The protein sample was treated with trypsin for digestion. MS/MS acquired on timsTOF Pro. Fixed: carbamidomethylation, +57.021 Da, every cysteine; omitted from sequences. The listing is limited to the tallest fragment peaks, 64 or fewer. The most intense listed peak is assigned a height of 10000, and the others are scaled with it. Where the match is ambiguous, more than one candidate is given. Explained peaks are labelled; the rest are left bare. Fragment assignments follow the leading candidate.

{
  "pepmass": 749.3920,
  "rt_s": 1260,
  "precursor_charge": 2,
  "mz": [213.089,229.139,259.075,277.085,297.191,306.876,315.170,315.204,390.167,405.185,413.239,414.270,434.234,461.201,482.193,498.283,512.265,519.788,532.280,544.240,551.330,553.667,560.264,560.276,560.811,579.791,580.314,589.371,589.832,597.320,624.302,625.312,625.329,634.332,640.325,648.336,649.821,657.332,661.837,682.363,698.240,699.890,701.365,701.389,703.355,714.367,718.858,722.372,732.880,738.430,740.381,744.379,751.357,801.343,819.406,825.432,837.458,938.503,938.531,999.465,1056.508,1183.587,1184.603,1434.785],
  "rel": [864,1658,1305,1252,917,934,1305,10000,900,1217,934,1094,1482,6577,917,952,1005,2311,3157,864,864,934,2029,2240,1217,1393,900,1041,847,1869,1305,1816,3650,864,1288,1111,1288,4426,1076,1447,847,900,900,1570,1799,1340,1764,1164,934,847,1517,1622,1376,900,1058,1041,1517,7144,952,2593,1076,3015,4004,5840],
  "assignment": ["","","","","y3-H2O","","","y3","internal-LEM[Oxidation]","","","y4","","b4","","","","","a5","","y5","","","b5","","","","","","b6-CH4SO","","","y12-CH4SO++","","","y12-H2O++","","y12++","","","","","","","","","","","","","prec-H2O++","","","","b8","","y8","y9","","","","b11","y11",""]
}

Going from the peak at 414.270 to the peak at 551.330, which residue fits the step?
The match is histidine (H): gap 137.060, residue mass 137.059.

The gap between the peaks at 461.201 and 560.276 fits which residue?
Gap of 99.075 observed, consistent with residue mass 99.068 for valine (V).

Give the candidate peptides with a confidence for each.
ALEM[Oxidation]VTTGQHVPAK
Probability correct: 99%

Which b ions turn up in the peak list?
b4, b5, b8 and b11.